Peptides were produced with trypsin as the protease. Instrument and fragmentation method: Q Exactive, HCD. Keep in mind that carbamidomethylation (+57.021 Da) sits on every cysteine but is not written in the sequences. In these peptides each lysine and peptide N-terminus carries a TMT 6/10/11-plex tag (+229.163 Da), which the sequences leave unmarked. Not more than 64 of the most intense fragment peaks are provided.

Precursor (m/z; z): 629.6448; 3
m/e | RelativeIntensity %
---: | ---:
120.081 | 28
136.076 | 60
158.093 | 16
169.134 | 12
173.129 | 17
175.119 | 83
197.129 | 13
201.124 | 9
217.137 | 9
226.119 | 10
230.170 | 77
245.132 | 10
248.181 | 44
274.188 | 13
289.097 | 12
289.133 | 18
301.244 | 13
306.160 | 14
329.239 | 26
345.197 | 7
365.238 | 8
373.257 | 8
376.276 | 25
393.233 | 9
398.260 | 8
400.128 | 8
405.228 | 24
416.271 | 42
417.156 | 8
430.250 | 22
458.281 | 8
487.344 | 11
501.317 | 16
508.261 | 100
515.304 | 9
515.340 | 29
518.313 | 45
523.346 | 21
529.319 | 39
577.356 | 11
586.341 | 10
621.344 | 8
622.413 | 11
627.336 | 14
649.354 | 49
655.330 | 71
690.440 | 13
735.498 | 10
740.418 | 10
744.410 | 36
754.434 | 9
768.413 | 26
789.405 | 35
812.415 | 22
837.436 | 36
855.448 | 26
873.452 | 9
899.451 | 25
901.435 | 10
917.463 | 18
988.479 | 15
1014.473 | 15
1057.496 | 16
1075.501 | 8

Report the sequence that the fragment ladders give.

The 3+ precursor ion, m/z 629.6448, has neutral mass 1885.913 Da.

The y series goes from the C-terminus, and its starting value is water plus a proton (19.018):
y1 175.119: +156.101 = R
y2 306.160: +131.041 = M
y3 405.228: +99.068 = V
y4 518.313: +113.085 = L/I
y5 649.354: +131.041 = M
y6 812.415: +163.061 = Y
y7 899.451: +87.036 = S
y8 1014.473: +115.022 = D
Gap between the last y ion and the whole peptide (MH+): 872.45 = residues not identified by this step

Take a proton (1.007) as the start and read the b series from the N-terminus:
b1 329.239: +328.232 = V with the terminal +229.16
b2 416.271: +87.032 = S
b3 515.340: +99.069 = V
b5 744.410: +229.070 = a gap, perhaps D + N
b6 873.452: +129.042 = E
b7 988.479: +115.027 = D

Partial sequence: VSV<gap 229.070>EDSYMLVMR. Mass does not tell L from I, so L stands for either.

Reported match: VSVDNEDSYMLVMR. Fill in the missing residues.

The gap of 229.070 is DN, calculated 229.070.
Total: 1885.912 Da calculated, 1885.913 Da from the precursor.

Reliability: very high, 99%
Interpreted peaks:
y1 175.119
intact tag 230.170
immonium Y 136.076
y5 649.354
y4 518.313
b2 416.271
b5 744.410
b3 515.340
b1 329.239
b6-H2O 855.448
y7 899.451
y3 405.228
y6 812.415
y2-NH3 289.133
y1-NH3 158.093
b8-H2O 1057.496
y8 1014.473
b7 988.479
y2 306.160
a1 301.244
a3 487.344
int(ML) 245.132
int(ML-CO) 217.137
b6 873.452
b2-H2O 398.260